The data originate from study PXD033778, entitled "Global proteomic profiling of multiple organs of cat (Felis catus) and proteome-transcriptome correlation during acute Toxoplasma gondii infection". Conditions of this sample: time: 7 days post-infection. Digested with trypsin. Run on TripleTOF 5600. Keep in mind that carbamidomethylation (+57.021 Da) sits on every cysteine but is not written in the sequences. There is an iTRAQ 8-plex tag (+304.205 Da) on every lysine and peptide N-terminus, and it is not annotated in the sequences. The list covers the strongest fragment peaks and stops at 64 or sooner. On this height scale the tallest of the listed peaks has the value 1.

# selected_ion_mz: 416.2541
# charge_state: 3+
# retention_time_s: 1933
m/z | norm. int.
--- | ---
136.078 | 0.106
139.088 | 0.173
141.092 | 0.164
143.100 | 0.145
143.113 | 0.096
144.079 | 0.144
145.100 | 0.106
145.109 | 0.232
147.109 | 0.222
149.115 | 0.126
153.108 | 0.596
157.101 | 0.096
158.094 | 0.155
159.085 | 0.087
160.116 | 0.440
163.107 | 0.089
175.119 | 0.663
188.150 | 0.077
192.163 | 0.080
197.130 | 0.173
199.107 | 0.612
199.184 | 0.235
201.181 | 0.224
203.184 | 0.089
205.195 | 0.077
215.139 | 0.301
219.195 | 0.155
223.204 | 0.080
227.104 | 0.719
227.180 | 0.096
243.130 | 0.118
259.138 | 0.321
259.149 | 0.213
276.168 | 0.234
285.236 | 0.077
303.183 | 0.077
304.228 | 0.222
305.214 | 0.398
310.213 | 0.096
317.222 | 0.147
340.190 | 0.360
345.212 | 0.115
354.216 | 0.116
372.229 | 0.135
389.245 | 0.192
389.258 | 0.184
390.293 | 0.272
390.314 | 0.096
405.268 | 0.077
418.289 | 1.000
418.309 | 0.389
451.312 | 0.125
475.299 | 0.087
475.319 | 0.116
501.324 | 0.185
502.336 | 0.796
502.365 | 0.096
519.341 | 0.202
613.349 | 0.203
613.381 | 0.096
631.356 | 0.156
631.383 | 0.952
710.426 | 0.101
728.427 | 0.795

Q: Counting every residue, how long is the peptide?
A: Peptide length = 8 residues.

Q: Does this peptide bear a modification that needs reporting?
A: The answer is no.

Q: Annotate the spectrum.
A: y1-NH3 158.094, y1 175.119, y2-NH3 259.138, y2 276.168, tag ion 305.214, y3-NH3 372.229, y3 389.245, b1 418.289, b2-H2O 501.324, y4 502.336, b2 519.341, y5 631.383, y6-H2O 710.426, y6 728.427

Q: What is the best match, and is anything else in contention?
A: ITPELLTR - 0.99

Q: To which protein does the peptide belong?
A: hexokinase (HK1, A0ABI7Y7U3), residues 463 to 470.

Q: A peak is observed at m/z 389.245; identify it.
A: For m/z 389.245, the assignment is y3: the last 3 residues (LTR), charge 1+.